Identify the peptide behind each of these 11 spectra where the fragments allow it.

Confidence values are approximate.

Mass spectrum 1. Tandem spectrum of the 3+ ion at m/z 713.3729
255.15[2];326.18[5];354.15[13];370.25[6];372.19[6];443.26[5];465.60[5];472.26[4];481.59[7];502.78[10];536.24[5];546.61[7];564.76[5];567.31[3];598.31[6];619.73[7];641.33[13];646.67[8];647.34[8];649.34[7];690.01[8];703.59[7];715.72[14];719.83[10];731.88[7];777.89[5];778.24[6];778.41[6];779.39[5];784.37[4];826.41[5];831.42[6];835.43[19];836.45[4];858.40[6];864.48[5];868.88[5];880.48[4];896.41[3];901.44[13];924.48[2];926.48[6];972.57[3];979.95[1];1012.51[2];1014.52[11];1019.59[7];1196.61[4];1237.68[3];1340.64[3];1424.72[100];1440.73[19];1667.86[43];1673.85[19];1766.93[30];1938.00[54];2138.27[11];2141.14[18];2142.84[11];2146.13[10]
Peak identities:
901.44 y8
1014.52 y9 +I
1440.73 y13
777.89 y14^2 +N
1667.86 y15 +I
1766.93 y16 +V
1938.00 y18 +GN
646.67 y18^3
372.19 b4
1237.68 b12
567.31 b6-NH3
778.41 b8-NH3
Assignment: SLGNVINPDTIISGGK(+86.04)DHSK
ID confidence: 30%
Competing matches: SLGNVINPDTIISGGKDHSK(+86.04) (prob. 10%)
Precursor neutral mass: 2137.097 Da

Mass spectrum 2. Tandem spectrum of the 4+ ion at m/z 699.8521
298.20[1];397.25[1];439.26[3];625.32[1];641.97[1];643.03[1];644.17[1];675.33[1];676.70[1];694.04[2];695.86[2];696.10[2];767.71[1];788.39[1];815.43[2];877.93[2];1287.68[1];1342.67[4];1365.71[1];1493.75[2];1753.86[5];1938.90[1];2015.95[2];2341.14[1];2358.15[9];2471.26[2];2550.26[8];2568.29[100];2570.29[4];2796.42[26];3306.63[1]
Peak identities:
1493.75 y13
1753.86 y15 +PY
2015.95 y17 +FD
767.71 y19^3 +AK(+86.04)
2358.15 y20 +G
2471.26 y21 +I
2568.29 y22 +P
439.26 b4
2341.14 y20-NH3
2550.26 y22-H2O
2796.42 precursor
Assignment: LDPIGAK(+86.04)FDPYEHEALFHTPVEGK
ID confidence: 40%
Competing matches: nothing close
Precursor neutral mass: 2795.379 Da

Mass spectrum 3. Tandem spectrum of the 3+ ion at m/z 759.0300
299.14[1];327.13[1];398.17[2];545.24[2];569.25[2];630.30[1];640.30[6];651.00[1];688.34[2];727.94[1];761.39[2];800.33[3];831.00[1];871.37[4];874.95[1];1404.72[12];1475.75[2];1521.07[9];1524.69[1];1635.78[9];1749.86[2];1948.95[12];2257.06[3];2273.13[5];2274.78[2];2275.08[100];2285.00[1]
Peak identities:
1404.72 y12
1475.75 y13 +A
1635.78 y14 +C(+57.02)
874.95 y15^2 +L
1948.95 y17 +AE
327.13 b2 +YY
398.17 b3 +A
640.30 b5 +EL
800.33 b6 +C(+57.02)
871.37 b7 +A
299.14 a2
2275.08 precursor
Assignment: YYAELC(+57.02)APPGNSDPEHLK(+86.04)K
ID confidence: 35%
Competing matches: nothing close
Precursor neutral mass: 2274.068 Da

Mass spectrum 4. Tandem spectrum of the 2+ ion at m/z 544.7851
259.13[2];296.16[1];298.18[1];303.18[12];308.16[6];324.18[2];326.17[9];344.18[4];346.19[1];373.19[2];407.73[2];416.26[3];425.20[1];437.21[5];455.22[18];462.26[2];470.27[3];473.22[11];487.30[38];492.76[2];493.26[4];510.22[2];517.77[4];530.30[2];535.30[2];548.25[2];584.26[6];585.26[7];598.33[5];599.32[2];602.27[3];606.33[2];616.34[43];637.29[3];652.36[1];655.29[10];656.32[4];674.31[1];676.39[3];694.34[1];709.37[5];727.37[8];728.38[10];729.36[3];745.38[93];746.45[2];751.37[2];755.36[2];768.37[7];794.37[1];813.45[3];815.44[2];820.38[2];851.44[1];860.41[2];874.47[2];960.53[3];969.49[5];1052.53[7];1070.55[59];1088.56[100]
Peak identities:
303.18 y2 +QR
416.26 y3 +I
487.30 y4 +A
616.34 y5 +E
745.38 y6 +E
373.19 y6^2
344.18 b2 +EK(+86.04)
473.22 b3 +E
602.27 b4 +E
470.27 y4-NH3
598.33 y5-H2O
599.32 y5-NH3
727.37 y6-H2O
326.17 b2-H2O
455.22 b3-H2O
584.26 b4-H2O
655.29 b5-H2O
768.37 b6-H2O
1088.56 precursor
Assignment: EK(+86.04)EEAIQR
ID confidence: 90%
Competing matches: nothing close
Chemical formula: C45H77N13O18; Calculated mass: 1087.5510 Da; Matched intensity: 68%; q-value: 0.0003; From protein: Formin-like protein 2 (Fmnl2, A2APV2); Precursor neutral mass: 1087.556 Da

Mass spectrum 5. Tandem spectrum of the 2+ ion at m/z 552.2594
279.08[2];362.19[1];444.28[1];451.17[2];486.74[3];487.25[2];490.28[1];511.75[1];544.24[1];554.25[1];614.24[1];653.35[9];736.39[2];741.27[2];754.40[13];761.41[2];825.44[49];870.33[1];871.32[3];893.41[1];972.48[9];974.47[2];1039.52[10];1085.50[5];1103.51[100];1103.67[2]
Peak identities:
490.28 y3 +K(+86.04)EK
653.35 y4 +Y
754.40 y5 +T
825.44 y6 +A
972.48 y7 +M(+15.99)
486.74 y7^2
279.08 b2 +MM(+15.99)
451.17 b4 +AT
614.24 b5 +Y
736.39 y5-H2O
893.41 b7-CH4SO
1103.51 precursor
Assignment: MM(+15.99)ATYK(+86.04)EK
ID confidence: 50%
Competing matches: MM(+15.99)ATYKEK(+86.04) (prob. 30%)
Precursor neutral mass: 1102.504 Da

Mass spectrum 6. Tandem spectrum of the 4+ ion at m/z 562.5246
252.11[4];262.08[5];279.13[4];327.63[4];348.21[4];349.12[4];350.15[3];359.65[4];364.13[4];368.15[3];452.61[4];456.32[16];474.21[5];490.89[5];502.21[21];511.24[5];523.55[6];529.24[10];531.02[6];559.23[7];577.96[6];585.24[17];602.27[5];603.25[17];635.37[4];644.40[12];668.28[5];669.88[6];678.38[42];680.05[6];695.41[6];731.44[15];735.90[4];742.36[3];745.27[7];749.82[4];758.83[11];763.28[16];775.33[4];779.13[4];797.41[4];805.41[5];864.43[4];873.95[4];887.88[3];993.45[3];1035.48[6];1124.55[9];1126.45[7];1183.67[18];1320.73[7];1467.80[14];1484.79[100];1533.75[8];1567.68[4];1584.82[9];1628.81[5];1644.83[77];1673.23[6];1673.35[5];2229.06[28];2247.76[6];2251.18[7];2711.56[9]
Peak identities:
456.32 y4
644.40 y6 +TS
731.44 y7 +S
1183.67 y10 +HK(+86.04)T
678.38 y12^2 +AT
1484.79 y13 +E
1644.83 y14 +C(+57.02)
252.11 b2 +HN
502.21 b4 +SY
603.25 b5 +T
763.28 b6 +C(+57.02)
758.83 b12^2
669.88 y12-NH3^2
864.43 y15-H2O^2
585.24 b5-H2O
745.27 b6-H2O
749.82 b12-H2O^2
887.88 b15-NH3^2
474.21 a4
262.08 internal-TC(+57.02)
Assignment: HNSYTC(+57.02)EATHK(+86.04)TSTSPIVK
ID confidence: 90%
Competing matches: nothing close
Chemical formula: C95H151N27O34S; Calculated mass: 2246.0637 Da; Matched intensity: 60%; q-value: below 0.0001; Precursor neutral mass: 2246.069 Da

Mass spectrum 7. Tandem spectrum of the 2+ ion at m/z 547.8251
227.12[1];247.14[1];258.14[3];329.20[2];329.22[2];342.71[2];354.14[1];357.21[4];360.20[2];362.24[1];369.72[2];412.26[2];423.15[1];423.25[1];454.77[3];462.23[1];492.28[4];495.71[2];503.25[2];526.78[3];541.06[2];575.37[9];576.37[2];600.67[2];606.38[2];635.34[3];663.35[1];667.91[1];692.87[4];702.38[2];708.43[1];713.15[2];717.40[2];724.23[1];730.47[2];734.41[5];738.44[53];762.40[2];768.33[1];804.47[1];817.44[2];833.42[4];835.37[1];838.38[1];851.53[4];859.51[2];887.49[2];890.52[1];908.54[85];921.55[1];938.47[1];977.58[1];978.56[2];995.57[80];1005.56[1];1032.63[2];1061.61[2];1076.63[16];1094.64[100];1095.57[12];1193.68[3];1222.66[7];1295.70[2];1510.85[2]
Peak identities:
575.37 y4
738.44 y5 +Y
369.72 y5^2
851.53 y6 +L
908.54 y7 +G
454.77 y7^2
995.57 y8 +S
357.21 b4
734.41 b6 +YK(+86.04)
817.44 b7-H2O
329.22 a4
1094.64 precursor
258.14 internal-SGL
Assignment: VSGLYK(+86.04)TLK
ID confidence: 90%
Competing matches: nothing close
Chemical formula: C51H87N11O15; Calculated mass: 1093.6383 Da; Matched intensity: 74%; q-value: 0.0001; From protein: Dimethylglycine dehydrogenase, mitochondrial (Dmgdh, Q9DBT9); Precursor neutral mass: 1093.636 Da

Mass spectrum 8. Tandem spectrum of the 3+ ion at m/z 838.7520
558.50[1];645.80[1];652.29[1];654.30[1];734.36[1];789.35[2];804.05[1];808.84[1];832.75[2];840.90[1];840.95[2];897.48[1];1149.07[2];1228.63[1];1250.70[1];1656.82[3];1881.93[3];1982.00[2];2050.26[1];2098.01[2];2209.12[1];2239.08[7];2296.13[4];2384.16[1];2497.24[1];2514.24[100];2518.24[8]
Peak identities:
652.29 y6
789.35 y7 +H
1881.93 y17
2209.12 y20 +LDV
2296.13 y21 +S
2239.08 b21
832.75 precursor-H2O^3
2514.24 precursor
Assignment: FASLDVTHAALVNSLWHFGGN(+0.98)EK
ID confidence: 60%
Competing matches: nothing close
Precursor neutral mass: 2513.234 Da

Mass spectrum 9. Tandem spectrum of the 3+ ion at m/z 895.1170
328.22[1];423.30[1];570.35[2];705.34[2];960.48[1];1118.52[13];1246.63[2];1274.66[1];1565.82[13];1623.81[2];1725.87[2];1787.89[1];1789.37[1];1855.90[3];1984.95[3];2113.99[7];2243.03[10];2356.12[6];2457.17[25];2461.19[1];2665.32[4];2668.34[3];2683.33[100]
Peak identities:
1118.52 y10
1246.63 y11 +K
705.34 y12^2 +Y
1623.81 y13 +K(+86.04)
1855.90 y15 +MT
1984.95 y16 +E
2113.99 y17 +E
2243.03 y18 +E
2356.12 y19 +L
2457.17 y20 +T
328.22 b3 +LIT
570.35 b5 +LE
1274.66 b10
1565.82 b12 +YK
423.30 b4-H2O
2683.33 precursor
Assignment: LITLEEEMTK(+86.04)YKPESDELTAEK
ID confidence: 40%
Competing matches: nothing close
Precursor neutral mass: 2682.329 Da

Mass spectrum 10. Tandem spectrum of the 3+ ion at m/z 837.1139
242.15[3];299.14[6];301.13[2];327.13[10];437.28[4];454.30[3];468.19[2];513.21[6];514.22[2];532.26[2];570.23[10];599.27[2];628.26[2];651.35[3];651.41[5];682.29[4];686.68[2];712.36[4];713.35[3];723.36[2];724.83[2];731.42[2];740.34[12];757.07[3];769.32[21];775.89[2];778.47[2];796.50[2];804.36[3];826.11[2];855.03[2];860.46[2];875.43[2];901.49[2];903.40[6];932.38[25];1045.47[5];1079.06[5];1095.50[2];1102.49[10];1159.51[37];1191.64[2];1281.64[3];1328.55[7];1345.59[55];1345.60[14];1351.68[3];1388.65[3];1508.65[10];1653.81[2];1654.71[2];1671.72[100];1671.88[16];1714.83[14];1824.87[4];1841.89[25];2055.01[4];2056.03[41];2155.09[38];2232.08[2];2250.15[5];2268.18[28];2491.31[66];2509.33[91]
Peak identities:
731.42 y6
1351.68 y11
775.89 y13^2 +QA
1841.89 y15 +QY
2056.03 y16 +K(+86.04)
2155.09 y17 +V
2268.18 y18 +I
242.15 b2 +QL
454.30 b4 +IV
796.50 b6 +K(+86.04)Q
2250.15 b18
1824.87 y15-NH3
437.28 b4-NH3
651.41 b5-NH3
2509.33 precursor
Assignment: QLIVK(+86.04)QYQAAYEQELKDDLK
ID confidence: 90%
Competing matches: nothing close
Chemical formula: C113H181N27O37; Calculated mass: 2508.3112 Da; Matched intensity: 34%; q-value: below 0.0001; From protein: Annexin A3 (Anxa3, O35639); Precursor neutral mass: 2508.320 Da

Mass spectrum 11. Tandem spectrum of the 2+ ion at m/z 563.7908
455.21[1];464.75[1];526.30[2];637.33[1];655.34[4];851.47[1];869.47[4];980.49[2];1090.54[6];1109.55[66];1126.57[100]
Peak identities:
526.30 y4
655.34 y5 +E
869.47 y6 +K(+86.04)
980.49 b7
637.33 y5-H2O
851.47 y6-H2O
455.21 b3-NH3
1126.57 precursor
Assignment: QEK(+86.04)EELHK
ID confidence: 40%
Competing matches: nothing close
Precursor neutral mass: 1125.567 Da

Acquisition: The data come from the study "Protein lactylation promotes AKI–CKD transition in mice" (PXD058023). Source species: Mus musculus. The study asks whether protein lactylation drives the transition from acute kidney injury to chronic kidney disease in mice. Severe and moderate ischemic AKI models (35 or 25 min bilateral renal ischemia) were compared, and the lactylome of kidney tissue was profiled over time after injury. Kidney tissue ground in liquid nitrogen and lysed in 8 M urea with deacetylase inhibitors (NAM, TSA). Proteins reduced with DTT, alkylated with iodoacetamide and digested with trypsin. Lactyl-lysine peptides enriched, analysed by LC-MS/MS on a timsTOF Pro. The digestion used trypsin. Which instrument? timsTOF Pro. The software merged each recognised isotope cluster into one peak at charge 1.